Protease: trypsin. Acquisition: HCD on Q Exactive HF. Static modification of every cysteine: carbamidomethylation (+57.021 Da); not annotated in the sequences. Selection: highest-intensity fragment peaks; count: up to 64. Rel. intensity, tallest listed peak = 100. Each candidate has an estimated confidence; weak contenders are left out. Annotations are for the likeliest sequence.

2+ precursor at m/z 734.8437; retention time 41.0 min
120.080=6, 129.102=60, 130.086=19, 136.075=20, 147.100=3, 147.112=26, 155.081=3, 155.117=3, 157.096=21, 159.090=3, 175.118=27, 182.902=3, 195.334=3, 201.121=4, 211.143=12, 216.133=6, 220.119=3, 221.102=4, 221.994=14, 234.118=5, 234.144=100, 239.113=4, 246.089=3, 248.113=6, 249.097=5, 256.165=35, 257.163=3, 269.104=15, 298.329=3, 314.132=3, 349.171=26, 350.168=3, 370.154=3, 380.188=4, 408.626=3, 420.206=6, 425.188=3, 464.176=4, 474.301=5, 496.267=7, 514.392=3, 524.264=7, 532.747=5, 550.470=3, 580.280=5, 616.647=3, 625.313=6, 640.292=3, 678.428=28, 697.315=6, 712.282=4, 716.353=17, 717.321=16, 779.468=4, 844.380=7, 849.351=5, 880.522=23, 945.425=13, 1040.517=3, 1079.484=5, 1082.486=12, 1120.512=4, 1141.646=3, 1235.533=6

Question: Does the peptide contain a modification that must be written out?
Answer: The answer is yes: deamidation on N12.

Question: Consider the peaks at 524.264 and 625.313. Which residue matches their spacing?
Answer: The spacing comes out at 101.049. That corresponds to threonine (T), residue mass 101.048.

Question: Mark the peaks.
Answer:
m/z 147.112: y1 +K
m/z 234.144: y2 +S
m/z 349.171: y3 +N(+0.98)
m/z 420.206: y4 +A
m/z 640.292: y6 +GY
m/z 697.315: y7 +G
m/z 844.380: y8 +F
m/z 945.425: y9 +T
m/z 1082.486: y10 +H
m/z 157.096: b2 +GV
m/z 256.165: b3 +V
m/z 524.264: b5 +MH
m/z 625.313: b6 +T
m/z 1120.512: b11
m/z 1235.533: b12 +N(+0.98)
m/z 130.086: y1-17
m/z 216.133: y2-18
m/z 532.747: y10-18^2+
m/z 129.102: a2
m/z 496.267: a5
m/z 221.102: internal-HT-18
m/z 239.113: internal-HT
m/z 269.104: internal-MH
m/z 370.154: internal-MHT
m/z 120.080: immonium F
m/z 136.075: immonium Y

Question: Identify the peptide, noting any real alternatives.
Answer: GVVMHTFGGYAN(+0.98)SK
Confidence in the match: 0.99

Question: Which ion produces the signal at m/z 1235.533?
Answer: m/z 1235.533 is b12: the first 12 residues (GVVMHTFGGYAN), charge 1+.

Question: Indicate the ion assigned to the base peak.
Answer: The ion at m/z 234.144 is y2, corresponding to the last 2 residues (SK), charge 1+.

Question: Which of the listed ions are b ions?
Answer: b2, b3, b5, b6, b11 and b12.